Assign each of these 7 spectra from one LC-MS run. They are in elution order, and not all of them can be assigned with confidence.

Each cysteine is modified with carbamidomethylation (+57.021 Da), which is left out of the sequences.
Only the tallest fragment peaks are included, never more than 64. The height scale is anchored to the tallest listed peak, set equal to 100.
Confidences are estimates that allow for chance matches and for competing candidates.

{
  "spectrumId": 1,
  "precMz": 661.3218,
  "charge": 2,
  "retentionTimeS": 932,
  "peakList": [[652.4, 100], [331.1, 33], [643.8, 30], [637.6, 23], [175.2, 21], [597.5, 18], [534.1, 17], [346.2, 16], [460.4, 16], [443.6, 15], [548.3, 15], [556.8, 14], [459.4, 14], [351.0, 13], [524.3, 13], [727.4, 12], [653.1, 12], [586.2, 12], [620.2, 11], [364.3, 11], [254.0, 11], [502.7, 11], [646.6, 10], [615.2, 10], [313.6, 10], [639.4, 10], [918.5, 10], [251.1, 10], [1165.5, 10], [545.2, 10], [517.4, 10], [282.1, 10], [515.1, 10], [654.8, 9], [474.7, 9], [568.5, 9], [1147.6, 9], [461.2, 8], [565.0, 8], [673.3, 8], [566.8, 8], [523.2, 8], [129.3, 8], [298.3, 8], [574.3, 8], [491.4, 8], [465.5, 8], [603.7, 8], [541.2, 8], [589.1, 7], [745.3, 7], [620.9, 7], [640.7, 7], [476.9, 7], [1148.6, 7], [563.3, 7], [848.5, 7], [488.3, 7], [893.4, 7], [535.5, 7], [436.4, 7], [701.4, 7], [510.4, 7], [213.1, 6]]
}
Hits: no reliable match

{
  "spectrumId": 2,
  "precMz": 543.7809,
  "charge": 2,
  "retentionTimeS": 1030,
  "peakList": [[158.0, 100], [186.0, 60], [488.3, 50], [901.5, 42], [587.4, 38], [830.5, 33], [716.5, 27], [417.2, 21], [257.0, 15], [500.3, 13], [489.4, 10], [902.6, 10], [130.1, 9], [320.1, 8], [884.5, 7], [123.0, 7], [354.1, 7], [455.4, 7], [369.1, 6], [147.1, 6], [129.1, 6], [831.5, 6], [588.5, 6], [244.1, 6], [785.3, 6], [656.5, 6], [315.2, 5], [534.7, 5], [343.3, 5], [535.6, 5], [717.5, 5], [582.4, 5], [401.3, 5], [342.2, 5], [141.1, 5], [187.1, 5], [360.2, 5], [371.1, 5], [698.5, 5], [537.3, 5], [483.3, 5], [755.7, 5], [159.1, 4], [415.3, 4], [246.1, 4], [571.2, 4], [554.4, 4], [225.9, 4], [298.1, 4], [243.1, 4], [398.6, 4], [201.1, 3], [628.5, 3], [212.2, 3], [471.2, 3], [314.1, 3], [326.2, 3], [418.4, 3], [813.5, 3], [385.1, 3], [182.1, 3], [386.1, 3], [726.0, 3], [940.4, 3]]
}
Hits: no reliable match

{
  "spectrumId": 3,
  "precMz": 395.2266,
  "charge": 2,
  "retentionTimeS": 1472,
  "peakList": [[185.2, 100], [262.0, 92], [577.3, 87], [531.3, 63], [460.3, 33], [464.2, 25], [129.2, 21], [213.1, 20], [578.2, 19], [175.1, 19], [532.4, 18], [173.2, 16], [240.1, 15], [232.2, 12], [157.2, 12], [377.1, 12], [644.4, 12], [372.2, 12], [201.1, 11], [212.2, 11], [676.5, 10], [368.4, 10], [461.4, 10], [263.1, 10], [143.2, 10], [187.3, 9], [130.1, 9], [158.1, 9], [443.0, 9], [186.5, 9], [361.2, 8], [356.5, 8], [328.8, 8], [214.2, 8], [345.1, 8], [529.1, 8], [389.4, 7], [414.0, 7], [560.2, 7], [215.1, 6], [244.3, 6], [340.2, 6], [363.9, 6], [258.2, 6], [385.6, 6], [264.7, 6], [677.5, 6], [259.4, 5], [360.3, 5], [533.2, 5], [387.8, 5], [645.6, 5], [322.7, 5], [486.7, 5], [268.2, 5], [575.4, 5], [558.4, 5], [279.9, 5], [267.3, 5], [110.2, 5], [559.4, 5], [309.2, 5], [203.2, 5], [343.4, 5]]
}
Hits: {"LVISDSR": "good, 95%"}
Chemical formula: C33H60N10O12
Bond coverage: 5 of 6
Marked peaks: 157.2 [y1-H2O+] | 175.1 [y1+] | 185.2 [a2+] | 213.1 [b2+] | 262.0 [y2+] | 377.1 [y3+] | 464.2 [y4+] | 560.2 [y5-NH3+] | 577.3 [y5+] | 578.2 [y5+ isotope]

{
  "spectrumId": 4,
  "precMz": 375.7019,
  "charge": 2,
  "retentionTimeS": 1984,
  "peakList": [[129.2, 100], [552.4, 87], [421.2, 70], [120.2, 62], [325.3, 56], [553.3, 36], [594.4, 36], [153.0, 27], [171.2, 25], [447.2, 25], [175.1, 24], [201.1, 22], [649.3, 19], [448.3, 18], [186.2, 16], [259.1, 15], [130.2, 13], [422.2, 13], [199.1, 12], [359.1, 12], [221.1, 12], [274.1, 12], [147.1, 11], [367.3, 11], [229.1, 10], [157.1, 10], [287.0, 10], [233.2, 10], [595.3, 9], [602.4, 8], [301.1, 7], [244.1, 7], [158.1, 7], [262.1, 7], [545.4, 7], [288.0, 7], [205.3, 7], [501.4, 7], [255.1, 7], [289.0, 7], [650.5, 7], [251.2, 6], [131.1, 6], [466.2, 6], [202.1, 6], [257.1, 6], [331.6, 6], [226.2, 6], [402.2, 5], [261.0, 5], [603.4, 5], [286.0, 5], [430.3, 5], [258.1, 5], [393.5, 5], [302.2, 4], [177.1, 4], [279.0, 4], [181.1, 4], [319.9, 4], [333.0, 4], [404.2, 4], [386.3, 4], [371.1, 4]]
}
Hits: none found

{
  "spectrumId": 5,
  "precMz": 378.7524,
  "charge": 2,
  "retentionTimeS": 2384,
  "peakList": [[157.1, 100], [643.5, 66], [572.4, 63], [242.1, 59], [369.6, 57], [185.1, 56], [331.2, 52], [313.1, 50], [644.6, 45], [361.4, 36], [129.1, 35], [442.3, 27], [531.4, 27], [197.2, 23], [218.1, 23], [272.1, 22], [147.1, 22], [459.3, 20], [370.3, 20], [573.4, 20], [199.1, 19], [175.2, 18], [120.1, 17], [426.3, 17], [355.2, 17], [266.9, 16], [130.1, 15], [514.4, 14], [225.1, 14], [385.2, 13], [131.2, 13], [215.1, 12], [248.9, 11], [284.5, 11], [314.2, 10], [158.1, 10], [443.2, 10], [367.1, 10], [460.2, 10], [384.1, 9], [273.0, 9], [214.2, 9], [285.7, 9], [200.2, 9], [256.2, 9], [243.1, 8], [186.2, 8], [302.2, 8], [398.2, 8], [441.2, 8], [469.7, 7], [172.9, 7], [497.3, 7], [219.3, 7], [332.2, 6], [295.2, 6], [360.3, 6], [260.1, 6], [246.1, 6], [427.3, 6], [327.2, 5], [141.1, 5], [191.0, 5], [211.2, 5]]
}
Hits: {"IALQLAK": "good, 95%"}
Chemical formula: C35H65N9O9
Bond coverage: 6 of 6
Marked peaks: 129.1 [y1-H2O+] | 147.1 [y1+] | 157.1 [a2+] | 185.1 [b2+] | 218.1 [y2+] | 331.2 [y3+] | 369.6 [precursor-H2O++] | 426.3 [b4+] | 427.3 [b4+ isotope] | 441.2 [y4-H2O+] | 442.3 [y4-NH3+] | 443.2 [y4-NH3+ isotope] | 459.3 [y4+] | 572.4 [y5+] | 573.4 [y5+ isotope] | 643.5 [y6+]

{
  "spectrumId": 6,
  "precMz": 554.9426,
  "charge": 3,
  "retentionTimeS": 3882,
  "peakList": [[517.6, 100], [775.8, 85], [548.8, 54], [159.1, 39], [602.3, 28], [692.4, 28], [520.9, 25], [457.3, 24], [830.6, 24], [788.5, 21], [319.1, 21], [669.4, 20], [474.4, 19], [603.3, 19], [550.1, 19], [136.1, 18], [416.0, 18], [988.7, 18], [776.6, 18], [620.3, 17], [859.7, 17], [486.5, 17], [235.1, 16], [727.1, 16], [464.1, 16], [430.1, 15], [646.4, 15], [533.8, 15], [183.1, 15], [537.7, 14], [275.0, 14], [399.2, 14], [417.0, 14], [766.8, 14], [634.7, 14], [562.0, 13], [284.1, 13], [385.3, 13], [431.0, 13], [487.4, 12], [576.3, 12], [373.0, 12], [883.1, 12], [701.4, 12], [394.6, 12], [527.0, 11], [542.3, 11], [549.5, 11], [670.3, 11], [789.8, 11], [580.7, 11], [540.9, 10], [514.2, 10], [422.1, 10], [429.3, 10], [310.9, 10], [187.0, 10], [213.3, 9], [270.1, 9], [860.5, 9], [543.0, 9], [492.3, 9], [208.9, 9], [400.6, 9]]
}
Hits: unidentified

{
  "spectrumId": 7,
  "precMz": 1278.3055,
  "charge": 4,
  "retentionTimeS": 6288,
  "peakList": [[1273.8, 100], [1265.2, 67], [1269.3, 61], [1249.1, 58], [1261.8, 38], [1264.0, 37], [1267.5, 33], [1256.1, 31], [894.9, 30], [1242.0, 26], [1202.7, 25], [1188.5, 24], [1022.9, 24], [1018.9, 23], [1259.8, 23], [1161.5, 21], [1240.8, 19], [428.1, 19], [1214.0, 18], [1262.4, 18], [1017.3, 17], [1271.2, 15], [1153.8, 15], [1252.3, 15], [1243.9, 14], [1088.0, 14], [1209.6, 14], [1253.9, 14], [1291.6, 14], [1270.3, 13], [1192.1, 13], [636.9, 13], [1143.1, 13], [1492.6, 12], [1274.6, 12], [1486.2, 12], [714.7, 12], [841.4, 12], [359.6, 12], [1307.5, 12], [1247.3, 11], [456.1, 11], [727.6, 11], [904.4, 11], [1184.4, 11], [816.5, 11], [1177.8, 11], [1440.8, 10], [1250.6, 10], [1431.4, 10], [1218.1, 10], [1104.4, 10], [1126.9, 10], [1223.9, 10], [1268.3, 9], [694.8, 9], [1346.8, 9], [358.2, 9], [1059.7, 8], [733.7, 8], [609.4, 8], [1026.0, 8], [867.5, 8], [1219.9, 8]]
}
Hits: no reliable match

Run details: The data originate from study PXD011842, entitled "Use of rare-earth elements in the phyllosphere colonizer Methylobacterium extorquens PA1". Sample organism: Methylorubrum extorquens PA1. The enzyme used for digestion was trypsin. Tandem mass spectra were obtained on Orbitrap Fusion by means of HCD fragmentation. The fragment scans are low resolution (about ±0.5 m/z).